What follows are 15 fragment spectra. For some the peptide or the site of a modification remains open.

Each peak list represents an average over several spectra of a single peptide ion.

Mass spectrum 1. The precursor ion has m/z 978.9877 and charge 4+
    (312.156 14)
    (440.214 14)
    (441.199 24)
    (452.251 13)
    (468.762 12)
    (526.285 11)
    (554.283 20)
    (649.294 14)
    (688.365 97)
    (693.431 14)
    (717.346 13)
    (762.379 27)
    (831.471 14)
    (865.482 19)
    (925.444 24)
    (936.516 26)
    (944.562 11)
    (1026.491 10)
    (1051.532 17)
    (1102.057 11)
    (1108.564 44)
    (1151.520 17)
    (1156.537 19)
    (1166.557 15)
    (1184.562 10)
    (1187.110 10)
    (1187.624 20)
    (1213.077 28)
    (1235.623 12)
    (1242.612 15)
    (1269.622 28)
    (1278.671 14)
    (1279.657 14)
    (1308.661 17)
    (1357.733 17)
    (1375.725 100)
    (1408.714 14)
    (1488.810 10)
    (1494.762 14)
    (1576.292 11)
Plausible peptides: {"AHPDVELYTASIDQGLN[+0.9840]EHGYIIPGLGDAGDKIFGTK": 0.99}
Annotation:
    (312.156 14) (internal PDV)
    (440.214 14) (internal PGLGD)
    (441.199 24) (internal PDVE)
    (452.251 13) (y4)
    (468.762 12) (y9(2+))
    (526.285 11) (?)
    (554.283 20) (internal PDVEL)
    (649.294 14) (b6)
    (688.365 97) (y14(2+))
    (693.431 14) (y6)
    (717.346 13) (internal PDVELY)
    (762.379 27) (b7)
    (831.471 14) (?)
    (865.482 19) (y8)
    (925.444 24) (b8)
    (936.516 26) (y9)
    (944.562 11) (?)
    (1026.491 10) (b9)
    (1051.532 17) (?)
    (1102.057 11) (y21(2+))
    (1108.564 44) (y11)
    (1151.520 17) (?)
    (1156.537 19) (b21(2+))
    (1166.557 15) (b11-18)
    (1184.562 10) (b11)
    (1187.110 10) (y23(2+))
    (1187.624 20) (y23(2+) M+1)
    (1213.077 28) (b22(2+))
    (1235.623 12) (y35(3+))
    (1242.612 15) (?)
    (1269.622 28) (b23(2+))
    (1278.671 14) (y13)
    (1279.657 14) (y13 M+1)
    (1308.661 17) (y25(2+))
    (1357.733 17) (?)
    (1375.725 100) (y14)
    (1408.714 14) (y27(2+))
    (1488.810 10) (y15)
    (1494.762 14) (y29(2+))
    (1576.292 11) (y30(2+))

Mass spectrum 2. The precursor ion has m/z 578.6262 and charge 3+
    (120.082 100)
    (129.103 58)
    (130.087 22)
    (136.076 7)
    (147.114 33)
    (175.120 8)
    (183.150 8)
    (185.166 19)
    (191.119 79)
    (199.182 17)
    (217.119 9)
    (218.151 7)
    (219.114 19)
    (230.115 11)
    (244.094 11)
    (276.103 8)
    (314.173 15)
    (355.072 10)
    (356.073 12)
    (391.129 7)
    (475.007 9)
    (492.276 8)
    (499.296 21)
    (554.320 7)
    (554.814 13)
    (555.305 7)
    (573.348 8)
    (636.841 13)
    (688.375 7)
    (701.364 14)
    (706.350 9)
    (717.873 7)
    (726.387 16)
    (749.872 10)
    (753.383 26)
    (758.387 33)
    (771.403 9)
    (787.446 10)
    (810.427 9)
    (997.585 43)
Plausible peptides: {"AFNEM[+15.9949]QPIVDRQAAK": 0.99}
Annotation:
    (120.082 100) (Imm-F)
    (129.103 58) (y1-18)
    (130.087 22) (y1-17)
    (136.076 7) (?)
    (147.114 33) (y1)
    (175.120 8) (?)
    (183.150 8) (?)
    (185.166 19) (?)
    (191.119 79) (a2)
    (199.182 17) (?)
    (217.119 9) (?)
    (218.151 7) (y2)
    (219.114 19) (b2)
    (230.115 11) (?)
    (244.094 11) (internal NE)
    (276.103 8) (internal M[+15.9949]Q)
    (314.173 15) (?)
    (355.072 10) (?)
    (356.073 12) (?)
    (391.129 7) (internal NEM[+15.9949])
    (475.007 9) (?)
    (492.276 8) (?)
    (499.296 21) (y9(2+))
    (554.320 7) (y10-18(2+))
    (554.814 13) (y10-17(2+))
    (555.305 7) (?)
    (573.348 8) (y5)
    (636.841 13) (y11(2+))
    (688.375 7) (y6)
    (701.364 14) (y12(2+))
    (706.350 9) (?)
    (717.873 7) (?)
    (726.387 16) (y13-64(2+))
    (749.872 10) (?)
    (753.383 26) (?)
    (758.387 33) (y13(2+))
    (771.403 9) (?)
    (787.446 10) (y7)
    (810.427 9) (?)
    (997.585 43) (y9)

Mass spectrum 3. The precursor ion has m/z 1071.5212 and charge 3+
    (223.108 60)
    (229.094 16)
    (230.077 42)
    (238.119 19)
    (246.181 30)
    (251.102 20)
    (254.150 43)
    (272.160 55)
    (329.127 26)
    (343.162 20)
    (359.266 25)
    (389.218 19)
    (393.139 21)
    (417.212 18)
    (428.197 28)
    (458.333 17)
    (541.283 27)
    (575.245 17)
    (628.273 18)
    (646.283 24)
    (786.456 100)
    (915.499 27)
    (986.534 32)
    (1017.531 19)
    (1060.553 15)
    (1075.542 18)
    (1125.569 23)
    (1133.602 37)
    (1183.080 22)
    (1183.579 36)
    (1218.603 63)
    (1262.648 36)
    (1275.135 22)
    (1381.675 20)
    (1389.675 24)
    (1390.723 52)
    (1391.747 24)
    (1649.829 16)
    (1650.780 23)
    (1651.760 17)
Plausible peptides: {"ALSYN[+0.9840]NIADTDAALEC[+57.0215]VKEFAEPAC[+57.0215]VIVK": 0.55, "ALSYNN[+0.9840]IADTDAALEC[+57.0215]VKEFAEPAC[+57.0215]VIVK": 0.40}
Same sequence; the site is what is uncertain.
Annotation, assuming the first:
    (223.108 60) (internal SY-28)
    (229.094 16) (?)
    (230.077 42) (internal N[+0.9840]N)
    (238.119 19) (?)
    (246.181 30) (y2)
    (251.102 20) (internal SY)
    (254.150 43) (b3-18)
    (272.160 55) (b3)
    (329.127 26) (internal PAC[+57.0215])
    (343.162 20) (internal N[+0.9840]NI)
    (359.266 25) (y3)
    (389.218 19) (?)
    (393.139 21) (internal YN[+0.9840]N)
    (417.212 18) (b4-18)
    (428.197 28) (internal PAC[+57.0215]V)
    (458.333 17) (y4)
    (541.283 27) (internal PAC[+57.0215]VI)
    (575.245 17) (?)
    (628.273 18) (?)
    (646.283 24) (b6-18)
    (786.456 100) (y7)
    (915.499 27) (y8)
    (986.534 32) (y9)
    (1017.531 19) (y18(2+))
    (1060.553 15) (?)
    (1075.542 18) (?)
    (1125.569 23) (y20(2+))
    (1133.602 37) (y10)
    (1183.080 22) (y21(2+))
    (1183.579 36) (y21(2+) M+1)
    (1218.603 63) (y22(2+))
    (1262.648 36) (y11)
    (1275.135 22) (y23(2+))
    (1381.675 20) (?)
    (1389.675 24) (y25(2+))
    (1390.723 52) (?)
    (1391.747 24) (?)
    (1649.829 16) (y14)
    (1650.780 23) (?)
    (1651.760 17) (?)

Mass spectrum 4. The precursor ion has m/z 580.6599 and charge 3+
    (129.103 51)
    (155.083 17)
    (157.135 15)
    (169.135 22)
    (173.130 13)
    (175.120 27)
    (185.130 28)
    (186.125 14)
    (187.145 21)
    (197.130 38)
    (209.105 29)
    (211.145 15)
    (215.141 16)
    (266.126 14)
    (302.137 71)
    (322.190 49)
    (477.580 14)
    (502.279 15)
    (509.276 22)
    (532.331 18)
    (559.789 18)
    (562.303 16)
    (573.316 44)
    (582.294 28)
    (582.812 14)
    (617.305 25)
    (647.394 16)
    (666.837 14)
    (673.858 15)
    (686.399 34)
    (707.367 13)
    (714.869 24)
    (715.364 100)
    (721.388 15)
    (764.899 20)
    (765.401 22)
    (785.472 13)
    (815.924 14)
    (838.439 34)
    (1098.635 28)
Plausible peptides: {"AELEAKLAEVLAAANAR": 0.90}
Annotation:
    (129.103 51) (?)
    (155.083 17) (?)
    (157.135 15) (?)
    (169.135 22) (?)
    (173.130 13) (?)
    (175.120 27) (y1)
    (185.130 28) (?)
    (186.125 14) (?)
    (187.145 21) (?)
    (197.130 38) (?)
    (209.105 29) (?)
    (211.145 15) (?)
    (215.141 16) (?)
    (266.126 14) (?)
    (302.137 71) (?)
    (322.190 49) (?)
    (477.580 14) (?)
    (502.279 15) (y5)
    (509.276 22) (?)
    (532.331 18) (?)
    (559.789 18) (?)
    (562.303 16) (?)
    (573.316 44) (y6)
    (582.294 28) (?)
    (582.812 14) (?)
    (617.305 25) (?)
    (647.394 16) (?)
    (666.837 14) (?)
    (673.858 15) (?)
    (686.399 34) (y7)
    (707.367 13) (?)
    (714.869 24) (?)
    (715.364 100) (?)
    (721.388 15) (?)
    (764.899 20) (?)
    (765.401 22) (?)
    (785.472 13) (y8)
    (815.924 14) (?)
    (838.439 34) (?)
    (1098.635 28) (y11)

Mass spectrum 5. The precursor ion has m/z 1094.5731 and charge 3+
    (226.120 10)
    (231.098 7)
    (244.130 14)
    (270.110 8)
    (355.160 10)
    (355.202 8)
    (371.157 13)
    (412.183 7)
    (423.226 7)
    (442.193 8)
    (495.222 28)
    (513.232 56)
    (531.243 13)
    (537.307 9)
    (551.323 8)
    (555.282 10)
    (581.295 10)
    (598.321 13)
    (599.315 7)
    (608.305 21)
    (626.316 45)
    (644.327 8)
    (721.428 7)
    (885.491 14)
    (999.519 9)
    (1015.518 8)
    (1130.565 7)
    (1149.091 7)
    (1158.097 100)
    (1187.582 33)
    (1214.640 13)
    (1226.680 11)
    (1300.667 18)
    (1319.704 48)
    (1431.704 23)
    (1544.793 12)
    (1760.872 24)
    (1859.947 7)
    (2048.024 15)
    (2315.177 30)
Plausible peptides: {"AATEGTIPLIPGISTVSELMLGMDYGLKEFK": 0.99}
Annotation:
    (226.120 10) (b3-18)
    (231.098 7) (internal TE)
    (244.130 14) (b3)
    (270.110 8) (?)
    (355.160 10) (b4-18)
    (355.202 8) (internal PGIS)
    (371.157 13) (?)
    (412.183 7) (b5-18)
    (423.226 7) (y3)
    (442.193 8) (?)
    (495.222 28) (?)
    (513.232 56) (b6-18)
    (531.243 13) (b6)
    (537.307 9) (?)
    (551.323 8) (y4)
    (555.282 10) (?)
    (581.295 10) (?)
    (598.321 13) (?)
    (599.315 7) (?)
    (608.305 21) (?)
    (626.316 45) (b7-18)
    (644.327 8) (b7)
    (721.428 7) (y6)
    (885.491 14) (?)
    (999.519 9) (y8)
    (1015.518 8) (y18-18(2+))
    (1130.565 7) (y9)
    (1149.091 7) (y21-18(2+))
    (1158.097 100) (y21(2+))
    (1187.582 33) (y10)
    (1214.640 13) (y22(2+))
    (1226.680 11) (?)
    (1300.667 18) (y11)
    (1319.704 48) (y24(2+))
    (1431.704 23) (y12)
    (1544.793 12) (y13)
    (1760.872 24) (y15)
    (1859.947 7) (y16)
    (2048.024 15) (y18)
    (2315.177 30) (y21)

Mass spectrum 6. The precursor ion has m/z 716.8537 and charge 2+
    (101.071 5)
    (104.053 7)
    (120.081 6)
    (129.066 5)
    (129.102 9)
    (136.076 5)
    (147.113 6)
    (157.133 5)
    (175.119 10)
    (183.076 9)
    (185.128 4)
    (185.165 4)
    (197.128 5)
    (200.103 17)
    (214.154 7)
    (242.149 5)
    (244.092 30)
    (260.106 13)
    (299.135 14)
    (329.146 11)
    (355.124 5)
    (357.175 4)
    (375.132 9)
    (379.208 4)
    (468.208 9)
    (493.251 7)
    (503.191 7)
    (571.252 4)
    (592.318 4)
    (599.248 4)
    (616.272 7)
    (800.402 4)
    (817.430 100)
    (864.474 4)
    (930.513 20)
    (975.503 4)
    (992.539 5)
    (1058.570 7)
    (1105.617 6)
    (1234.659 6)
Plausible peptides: {"AGDMQLPQVNGFR": 0.99}
Annotation:
    (101.071 5) (a2)
    (104.053 7) (Imm-M)
    (120.081 6) (Imm-F)
    (129.066 5) (b2)
    (129.102 9) (?)
    (136.076 5) (?)
    (147.113 6) (?)
    (157.133 5) (?)
    (175.119 10) (y1)
    (183.076 9) (?)
    (185.128 4) (?)
    (185.165 4) (?)
    (197.128 5) (?)
    (200.103 17) (?)
    (214.154 7) (internal QL-28)
    (242.149 5) (internal QL)
    (244.092 30) (b3)
    (260.106 13) (internal MQ)
    (299.135 14) (?)
    (329.146 11) (?)
    (355.124 5) (?)
    (357.175 4) (?)
    (375.132 9) (b4)
    (379.208 4) (y3)
    (468.208 9) (?)
    (493.251 7) (y4)
    (503.191 7) (b5)
    (571.252 4) (?)
    (592.318 4) (y5)
    (599.248 4) (b6-17)
    (616.272 7) (b6)
    (800.402 4) (y7-17)
    (817.430 100) (y7)
    (864.474 4) (?)
    (930.513 20) (y8)
    (975.503 4) (?)
    (992.539 5) (?)
    (1058.570 7) (y9)
    (1105.617 6) (?)
    (1234.659 6) (?)

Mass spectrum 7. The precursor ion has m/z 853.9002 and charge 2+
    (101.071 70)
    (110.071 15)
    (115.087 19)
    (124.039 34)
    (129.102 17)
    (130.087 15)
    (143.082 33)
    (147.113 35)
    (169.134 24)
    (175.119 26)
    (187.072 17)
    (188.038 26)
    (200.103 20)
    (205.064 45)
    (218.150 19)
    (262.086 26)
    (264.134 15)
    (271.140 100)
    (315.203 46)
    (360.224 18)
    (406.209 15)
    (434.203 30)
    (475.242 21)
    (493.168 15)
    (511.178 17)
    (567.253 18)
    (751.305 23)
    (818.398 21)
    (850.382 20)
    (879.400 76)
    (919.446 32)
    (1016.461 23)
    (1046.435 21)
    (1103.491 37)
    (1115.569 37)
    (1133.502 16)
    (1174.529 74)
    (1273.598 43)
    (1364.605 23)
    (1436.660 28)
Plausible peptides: {"AAQYVASHPGEVC[+57.0215]PAK + a sodium ion in place of a proton (+21.982 Da) (site open)": 0.99}
Annotation:
    (101.071 70) (Imm-Q)
    (110.071 15) (Imm-H)
    (115.087 19) (a2)
    (124.039 34) (?)
    (129.102 17) (y1-18)
    (130.087 15) (y1-17)
    (143.082 33) (b2)
    (147.113 35) (y1)
    (169.134 24) (?)
    (175.119 26) (?)
    (187.072 17) (?)
    (188.038 26) (?)
    (200.103 20) (internal AQ)
    (205.064 45) (?)
    (218.150 19) (y2)
    (262.086 26) (?)
    (264.134 15) (?)
    (271.140 100) (b3)
    (315.203 46) (y3)
    (360.224 18) (?)
    (406.209 15) (a4)
    (434.203 30) (b4)
    (475.242 21) (?)
    (493.168 15) (?)
    (511.178 17) (?)
    (567.253 18) (b11(2+))
    (751.305 23) (?)
    (818.398 21) (?)
    (850.382 20) (?)
    (879.400 76) (y8)
    (919.446 32) (?)
    (1016.461 23) (y9)
    (1046.435 21) (?)
    (1103.491 37) (y10)
    (1115.569 37) (?)
    (1133.502 16) (b11)
    (1174.529 74) (y11)
    (1273.598 43) (y12)
    (1364.605 23) (?)
    (1436.660 28) (y13)

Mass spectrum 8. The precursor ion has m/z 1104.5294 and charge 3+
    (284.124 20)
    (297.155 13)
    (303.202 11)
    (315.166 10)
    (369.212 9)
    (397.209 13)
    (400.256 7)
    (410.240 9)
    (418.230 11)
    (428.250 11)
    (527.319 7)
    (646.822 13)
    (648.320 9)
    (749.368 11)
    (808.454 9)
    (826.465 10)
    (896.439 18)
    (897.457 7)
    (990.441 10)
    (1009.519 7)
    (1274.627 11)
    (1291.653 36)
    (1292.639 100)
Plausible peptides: {"AGSVIVDLAAQNGGNC[+57.0215]EYTVPGEIFTTEN[+0.9840]GVK": 0.90}
Annotation:
    (284.124 20) (internal PGE)
    (297.155 13) (b4-18)
    (303.202 11) (y3)
    (315.166 10) (b4)
    (369.212 9) (?)
    (397.209 13) (internal PGEI)
    (400.256 7) (a5)
    (410.240 9) (b5-18)
    (418.230 11) (y4)
    (428.250 11) (b5)
    (527.319 7) (b6)
    (646.822 13) (y12(2+))
    (648.320 9) (y6)
    (749.368 11) (y7)
    (808.454 9) (b9-18)
    (826.465 10) (b9)
    (896.439 18) (y8)
    (897.457 7) (y8 M+1)
    (990.441 10) (?)
    (1009.519 7) (y9)
    (1274.627 11) (y12-18)
    (1291.653 36) (?)
    (1292.639 100) (y12)

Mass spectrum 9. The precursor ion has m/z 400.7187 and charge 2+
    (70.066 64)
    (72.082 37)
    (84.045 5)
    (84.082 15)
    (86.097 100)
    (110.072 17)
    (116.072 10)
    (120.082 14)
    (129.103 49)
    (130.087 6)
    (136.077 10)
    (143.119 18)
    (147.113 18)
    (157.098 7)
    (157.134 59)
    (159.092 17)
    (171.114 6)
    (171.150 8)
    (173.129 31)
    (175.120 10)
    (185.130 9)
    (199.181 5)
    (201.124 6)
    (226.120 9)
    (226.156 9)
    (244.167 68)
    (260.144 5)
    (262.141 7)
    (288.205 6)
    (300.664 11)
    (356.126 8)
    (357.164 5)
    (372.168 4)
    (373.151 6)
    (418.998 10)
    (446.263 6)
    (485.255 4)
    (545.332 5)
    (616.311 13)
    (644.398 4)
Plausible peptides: {"AIWADPK": 0.98}
Annotation:
    (70.066 64) (Imm-P)
    (72.082 37) (?)
    (84.045 5) (?)
    (84.082 15) (Imm-K-17)
    (86.097 100) (Imm-L/I)
    (110.072 17) (?)
    (116.072 10) (?)
    (120.082 14) (?)
    (129.103 49) (y1-18)
    (130.087 6) (y1-17)
    (136.077 10) (?)
    (143.119 18) (?)
    (147.113 18) (y1)
    (157.098 7) (?)
    (157.134 59) (a2)
    (159.092 17) (Imm-W)
    (171.114 6) (?)
    (171.150 8) (?)
    (173.129 31) (?)
    (175.120 10) (?)
    (185.130 9) (b2)
    (199.181 5) (?)
    (201.124 6) (?)
    (226.120 9) (?)
    (226.156 9) (y2-18)
    (244.167 68) (y2)
    (260.144 5) (?)
    (262.141 7) (?)
    (288.205 6) (?)
    (300.664 11) (?)
    (356.126 8) (?)
    (357.164 5) (?)
    (372.168 4) (?)
    (373.151 6) (internal WAD)
    (418.998 10) (?)
    (446.263 6) (?)
    (485.255 4) (?)
    (545.332 5) (?)
    (616.311 13) (y5)
    (644.398 4) (?)

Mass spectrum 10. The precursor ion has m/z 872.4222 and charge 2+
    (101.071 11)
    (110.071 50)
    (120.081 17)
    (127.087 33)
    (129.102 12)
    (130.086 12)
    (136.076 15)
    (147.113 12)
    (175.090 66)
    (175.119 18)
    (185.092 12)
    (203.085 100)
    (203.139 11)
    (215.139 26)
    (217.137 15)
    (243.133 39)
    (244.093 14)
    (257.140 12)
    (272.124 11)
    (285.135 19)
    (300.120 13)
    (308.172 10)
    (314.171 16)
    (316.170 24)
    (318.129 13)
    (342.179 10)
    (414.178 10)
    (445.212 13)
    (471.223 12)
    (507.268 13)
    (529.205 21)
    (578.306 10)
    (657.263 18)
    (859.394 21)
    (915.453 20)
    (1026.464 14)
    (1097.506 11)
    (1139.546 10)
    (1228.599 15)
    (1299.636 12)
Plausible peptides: {"AMIEAGAAAVHFEDQLA": 0.90}
Annotation:
    (101.071 11) (Imm-Q)
    (110.071 50) (Imm-H)
    (120.081 17) (Imm-F)
    (127.087 33) (?)
    (129.102 12) (?)
    (130.086 12) (?)
    (136.076 15) (?)
    (147.113 12) (?)
    (175.090 66) (a2)
    (175.119 18) (?)
    (185.092 12) (?)
    (203.085 100) (b2)
    (203.139 11) (y2)
    (215.139 26) (internal IE-28)
    (217.137 15) (?)
    (243.133 39) (internal IE)
    (244.093 14) (internal DQ)
    (257.140 12) (internal HF-28)
    (272.124 11) (?)
    (285.135 19) (internal HF)
    (300.120 13) (?)
    (308.172 10) (internal AVH)
    (314.171 16) (y3-17)
    (316.170 24) (b3)
    (318.129 13) (?)
    (342.179 10) (?)
    (414.178 10) (internal HFE)
    (445.212 13) (b4)
    (471.223 12) (y8-17(2+))
    (507.268 13) (?)
    (529.205 21) (internal HFED)
    (578.306 10) (?)
    (657.263 18) (?)
    (859.394 21) (y7)
    (915.453 20) (?)
    (1026.464 14) (?)
    (1097.506 11) (?)
    (1139.546 10) (?)
    (1228.599 15) (y12)
    (1299.636 12) (y13)

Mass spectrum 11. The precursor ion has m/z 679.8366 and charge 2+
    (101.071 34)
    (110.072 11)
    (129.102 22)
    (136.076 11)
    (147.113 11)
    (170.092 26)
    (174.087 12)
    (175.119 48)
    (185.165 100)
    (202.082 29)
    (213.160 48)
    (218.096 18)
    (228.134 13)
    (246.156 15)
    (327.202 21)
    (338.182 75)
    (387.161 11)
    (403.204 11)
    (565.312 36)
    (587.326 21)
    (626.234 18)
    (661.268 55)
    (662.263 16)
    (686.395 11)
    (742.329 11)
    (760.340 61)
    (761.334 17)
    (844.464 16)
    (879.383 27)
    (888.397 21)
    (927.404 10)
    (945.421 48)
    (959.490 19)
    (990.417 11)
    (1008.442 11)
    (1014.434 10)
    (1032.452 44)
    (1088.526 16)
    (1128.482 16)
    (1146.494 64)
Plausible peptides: {"AAQEN[+0.9840]GTVAINNR": 0.90}
Annotation:
    (101.071 34) (Imm-Q)
    (110.072 11) (?)
    (129.102 22) (?)
    (136.076 11) (?)
    (147.113 11) (?)
    (170.092 26) (?)
    (174.087 12) (?)
    (175.119 48) (y1)
    (185.165 100) (?)
    (202.082 29) (?)
    (213.160 48) (?)
    (218.096 18) (?)
    (228.134 13) (?)
    (246.156 15) (?)
    (327.202 21) (?)
    (338.182 75) (?)
    (387.161 11) (?)
    (403.204 11) (y3)
    (565.312 36) (?)
    (587.326 21) (y5)
    (626.234 18) (?)
    (661.268 55) (?)
    (662.263 16) (?)
    (686.395 11) (y6)
    (742.329 11) (?)
    (760.340 61) (?)
    (761.334 17) (?)
    (844.464 16) (y8)
    (879.383 27) (?)
    (888.397 21) (?)
    (927.404 10) (?)
    (945.421 48) (?)
    (959.490 19) (y9)
    (990.417 11) (?)
    (1008.442 11) (?)
    (1014.434 10) (?)
    (1032.452 44) (?)
    (1088.526 16) (y10)
    (1128.482 16) (?)
    (1146.494 64) (?)

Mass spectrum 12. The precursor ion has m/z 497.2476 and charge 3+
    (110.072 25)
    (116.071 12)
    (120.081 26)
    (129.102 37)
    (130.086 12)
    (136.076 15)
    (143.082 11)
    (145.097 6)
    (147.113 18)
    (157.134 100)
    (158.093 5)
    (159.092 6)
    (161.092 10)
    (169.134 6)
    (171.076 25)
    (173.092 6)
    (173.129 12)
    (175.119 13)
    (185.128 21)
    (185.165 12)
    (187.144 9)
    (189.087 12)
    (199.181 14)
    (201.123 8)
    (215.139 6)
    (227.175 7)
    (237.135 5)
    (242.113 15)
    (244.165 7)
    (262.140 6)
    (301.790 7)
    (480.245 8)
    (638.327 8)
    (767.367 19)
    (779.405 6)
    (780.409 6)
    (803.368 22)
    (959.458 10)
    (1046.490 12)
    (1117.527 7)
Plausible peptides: {"AISTASGVGEHFADK": 0.99}
Annotation:
    (110.072 25) (Imm-H)
    (116.071 12) (?)
    (120.081 26) (Imm-F)
    (129.102 37) (y1-18)
    (130.086 12) (y1-17)
    (136.076 15) (?)
    (143.082 11) (?)
    (145.097 6) (internal TA-28)
    (147.113 18) (y1)
    (157.134 100) (a2)
    (158.093 5) (?)
    (159.092 6) (?)
    (161.092 10) (internal ST-28)
    (169.134 6) (?)
    (171.076 25) (internal ST-18)
    (173.092 6) (internal TA)
    (173.129 12) (internal IS-28)
    (175.119 13) (?)
    (185.128 21) (b2)
    (185.165 12) (?)
    (187.144 9) (?)
    (189.087 12) (internal ST)
    (199.181 14) (?)
    (201.123 8) (internal IS)
    (215.139 6) (?)
    (227.175 7) (?)
    (237.135 5) (?)
    (242.113 15) (?)
    (244.165 7) (a3)
    (262.140 6) (y2)
    (301.790 7) (?)
    (480.245 8) (y4)
    (638.327 8) (?)
    (767.367 19) (?)
    (779.405 6) (?)
    (780.409 6) (?)
    (803.368 22) (y7)
    (959.458 10) (y9)
    (1046.490 12) (y10)
    (1117.527 7) (y11)

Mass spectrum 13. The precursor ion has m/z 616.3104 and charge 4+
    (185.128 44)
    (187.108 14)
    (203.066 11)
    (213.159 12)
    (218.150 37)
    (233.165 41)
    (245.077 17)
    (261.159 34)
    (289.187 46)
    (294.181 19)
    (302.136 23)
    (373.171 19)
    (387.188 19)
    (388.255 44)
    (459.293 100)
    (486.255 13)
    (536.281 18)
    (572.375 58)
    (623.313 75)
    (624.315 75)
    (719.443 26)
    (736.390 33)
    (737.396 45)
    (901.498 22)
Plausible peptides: {"AISDVADQQSHLSFDEFLAVAAK": 0.90}
Annotation:
    (185.128 44) (b2)
    (187.108 14) (?)
    (203.066 11) (internal SD)
    (213.159 12) (?)
    (218.150 37) (y2)
    (233.165 41) (internal FL-28)
    (245.077 17) (internal DE)
    (261.159 34) (internal FL)
    (289.187 46) (y3)
    (294.181 19) (?)
    (302.136 23) (internal SDV)
    (373.171 19) (internal SDVA)
    (387.188 19) (b4)
    (388.255 44) (y4)
    (459.293 100) (y5)
    (486.255 13) (b5)
    (536.281 18) (?)
    (572.375 58) (y6)
    (623.313 75) (?)
    (624.315 75) (?)
    (719.443 26) (y7)
    (736.390 33) (?)
    (737.396 45) (?)
    (901.498 22) (?)

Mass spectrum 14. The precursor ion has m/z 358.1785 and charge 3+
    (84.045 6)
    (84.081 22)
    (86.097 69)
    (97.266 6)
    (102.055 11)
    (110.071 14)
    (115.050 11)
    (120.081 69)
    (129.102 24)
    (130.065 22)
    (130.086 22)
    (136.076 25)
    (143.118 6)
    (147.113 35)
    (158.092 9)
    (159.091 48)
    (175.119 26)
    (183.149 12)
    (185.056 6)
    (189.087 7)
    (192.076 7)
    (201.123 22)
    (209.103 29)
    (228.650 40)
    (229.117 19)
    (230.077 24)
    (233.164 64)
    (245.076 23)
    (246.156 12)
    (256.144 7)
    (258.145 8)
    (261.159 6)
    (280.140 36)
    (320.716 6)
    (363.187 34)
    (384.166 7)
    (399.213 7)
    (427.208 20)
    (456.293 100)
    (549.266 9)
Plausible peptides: {"AHAFPWSEK": 0.99}
Annotation:
    (84.045 6) (Imm-E-18)
    (84.081 22) (Imm-K-17)
    (86.097 69) (?)
    (97.266 6) (?)
    (102.055 11) (Imm-E)
    (110.071 14) (Imm-H)
    (115.050 11) (?)
    (120.081 69) (Imm-F)
    (129.102 24) (y1-18)
    (130.065 22) (?)
    (130.086 22) (y1-17)
    (136.076 25) (?)
    (143.118 6) (?)
    (147.113 35) (y1)
    (158.092 9) (?)
    (159.091 48) (Imm-W)
    (175.119 26) (?)
    (183.149 12) (?)
    (185.056 6) (?)
    (189.087 7) (?)
    (192.076 7) (?)
    (201.123 22) (?)
    (209.103 29) (b2)
    (228.650 40) (?)
    (229.117 19) (?)
    (230.077 24) (?)
    (233.164 64) (?)
    (245.076 23) (?)
    (246.156 12) (?)
    (256.144 7) (?)
    (258.145 8) (y2-18)
    (261.159 6) (?)
    (280.140 36) (b3)
    (320.716 6) (?)
    (363.187 34) (y3)
    (384.166 7) (?)
    (399.213 7) (a4)
    (427.208 20) (b4)
    (456.293 100) (?)
    (549.266 9) (y4)

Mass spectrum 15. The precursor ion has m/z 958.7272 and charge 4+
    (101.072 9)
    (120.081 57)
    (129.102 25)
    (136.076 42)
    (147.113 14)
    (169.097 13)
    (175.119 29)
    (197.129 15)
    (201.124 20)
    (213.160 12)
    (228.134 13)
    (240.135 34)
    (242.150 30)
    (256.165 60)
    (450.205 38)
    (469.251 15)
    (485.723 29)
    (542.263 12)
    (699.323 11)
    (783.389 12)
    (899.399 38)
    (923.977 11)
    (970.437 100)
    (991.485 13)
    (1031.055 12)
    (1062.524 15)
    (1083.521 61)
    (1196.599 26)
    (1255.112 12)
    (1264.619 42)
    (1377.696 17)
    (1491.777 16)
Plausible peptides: {"AAGHYQAEAALLQC[+57.0215]TADTLADAVLITTAHAWQHQGK": 0.90}
Annotation:
    (101.072 9) (Imm-Q)
    (120.081 57) (?)
    (129.102 25) (y1-18)
    (136.076 42) (Imm-Y)
    (147.113 14) (y1)
    (169.097 13) (?)
    (175.119 29) (?)
    (197.129 15) (?)
    (201.124 20) (?)
    (213.160 12) (internal VL)
    (228.134 13) (?)
    (240.135 34) (?)
    (242.150 30) (internal LQ)
    (256.165 60) (internal AAL)
    (450.205 38) (b9(2+))
    (469.251 15) (y4)
    (485.723 29) (b10(2+))
    (542.263 12) (b11(2+))
    (699.323 11) (b7)
    (783.389 12) (y6)
    (899.399 38) (b9)
    (923.977 11) (y17(2+))
    (970.437 100) (b10)
    (991.485 13) (y8)
    (1031.055 12) (y19(2+))
    (1062.524 15) (y9)
    (1083.521 61) (b11)
    (1196.599 26) (b12)
    (1255.112 12) (?)
    (1264.619 42) (y11)
    (1377.696 17) (y12)
    (1491.777 16) (?)

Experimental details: Species sampled: Escherichia coli. Fragmentation by HCD.